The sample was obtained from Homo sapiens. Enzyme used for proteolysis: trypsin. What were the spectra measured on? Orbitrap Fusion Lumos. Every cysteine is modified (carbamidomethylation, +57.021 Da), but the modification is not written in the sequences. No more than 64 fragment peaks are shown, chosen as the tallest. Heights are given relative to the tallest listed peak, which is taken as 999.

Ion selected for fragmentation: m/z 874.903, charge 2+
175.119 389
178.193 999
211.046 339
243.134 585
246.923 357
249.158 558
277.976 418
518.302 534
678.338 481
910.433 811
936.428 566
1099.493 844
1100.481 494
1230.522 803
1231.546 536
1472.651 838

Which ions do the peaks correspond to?
y(1)+ (175.119), y(4)+ (518.302), y(7)+ (936.428), y(8)+ (1099.493), y(9)+ (1230.522), y(11)+ (1472.651), a(2)+ (249.158), internal LE (243.134)

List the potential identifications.
YILEMYCEEPFVR
Probability correct: 99%
Not ruled out: none in contention

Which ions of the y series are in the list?
y1, y4, y7, y8, y9 and y11.

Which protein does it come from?
Pseudouridylate synthase 1 homolog (PUS1, Q9Y606), residues 262 to 274.

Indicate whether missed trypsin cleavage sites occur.
No site was missed.